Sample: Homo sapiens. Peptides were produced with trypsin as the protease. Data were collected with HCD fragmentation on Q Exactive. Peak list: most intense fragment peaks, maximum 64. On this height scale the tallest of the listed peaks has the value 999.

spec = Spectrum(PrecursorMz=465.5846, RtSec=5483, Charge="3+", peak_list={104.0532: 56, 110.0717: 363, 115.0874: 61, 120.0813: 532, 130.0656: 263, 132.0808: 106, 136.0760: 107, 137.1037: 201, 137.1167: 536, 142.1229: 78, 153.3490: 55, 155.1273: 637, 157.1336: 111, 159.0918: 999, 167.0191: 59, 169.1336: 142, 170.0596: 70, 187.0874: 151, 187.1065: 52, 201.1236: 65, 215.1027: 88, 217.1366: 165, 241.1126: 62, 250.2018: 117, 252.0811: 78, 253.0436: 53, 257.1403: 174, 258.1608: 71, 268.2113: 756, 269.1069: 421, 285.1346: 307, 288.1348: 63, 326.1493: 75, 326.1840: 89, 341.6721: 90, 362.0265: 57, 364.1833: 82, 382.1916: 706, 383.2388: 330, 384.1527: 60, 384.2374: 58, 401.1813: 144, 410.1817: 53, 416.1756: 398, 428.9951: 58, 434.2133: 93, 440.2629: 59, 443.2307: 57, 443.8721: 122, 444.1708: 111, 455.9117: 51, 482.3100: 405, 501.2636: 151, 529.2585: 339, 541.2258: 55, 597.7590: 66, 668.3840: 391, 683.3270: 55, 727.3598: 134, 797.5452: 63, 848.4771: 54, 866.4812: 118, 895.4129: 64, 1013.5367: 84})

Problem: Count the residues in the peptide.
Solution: Peptide length = 11 residues.

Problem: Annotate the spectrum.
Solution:
155.13 → y1
268.21 → y2
383.24 → y3
482.31 → y4
668.38 → y5
866.48 → y7
382.19 → b3
529.26 → b4
727.36 → b6
364.18 → b6^2
137.12 → y1-H2O
250.20 → y2-H2O
326.18 → y5-NH3^2
848.48 → y7-H2O
217.14 → a2
501.26 → a4
187.11 → int. VD-CO
215.10 → int. VD
241.11 → int. MH-CO
257.14 → int. HF-CO
269.11 → int. MH
285.13 → int. HF
288.13 → int. TW
401.18 → int. WVD
416.18 → int. MHF
104.05 → imm(M)
110.07 → imm(H)
120.08 → imm(F)
159.09 → imm(W)

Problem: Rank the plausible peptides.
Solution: {"IMHFPTWVDLK[Label:13C(6)15N(2)]": "99%"}